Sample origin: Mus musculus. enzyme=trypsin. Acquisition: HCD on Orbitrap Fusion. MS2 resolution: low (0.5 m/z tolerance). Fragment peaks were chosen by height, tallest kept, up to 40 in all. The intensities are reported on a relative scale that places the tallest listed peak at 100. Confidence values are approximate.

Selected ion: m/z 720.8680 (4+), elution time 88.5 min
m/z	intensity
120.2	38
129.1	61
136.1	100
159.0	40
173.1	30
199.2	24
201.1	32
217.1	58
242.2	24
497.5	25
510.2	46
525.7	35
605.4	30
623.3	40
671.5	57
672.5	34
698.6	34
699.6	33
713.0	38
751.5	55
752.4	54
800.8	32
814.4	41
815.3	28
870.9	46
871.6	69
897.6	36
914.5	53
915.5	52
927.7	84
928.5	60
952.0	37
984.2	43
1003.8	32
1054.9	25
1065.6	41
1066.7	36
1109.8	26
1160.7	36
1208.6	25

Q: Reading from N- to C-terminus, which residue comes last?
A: Lysine, symbol K.

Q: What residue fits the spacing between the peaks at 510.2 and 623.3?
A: A residue mass of 113.1, that of leucine or isoleucine (L/I), matches the observed gap of 113.1.

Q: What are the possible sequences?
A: GHSDILQYLLNCEWSAGPPQPGTLRK [near certain, 99%]

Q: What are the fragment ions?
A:
129.1	y1-H2O
136.1	immonium Y
159.0	immonium W
199.2	b4^2
497.5	y9^2
510.2	b5
623.3	b6
671.5	y6
751.5	b7
814.4	y15^2
870.9	y16^2
914.5	b8
927.7	y17^2
984.2	y18^2
1065.6	y19^2
1208.6	y12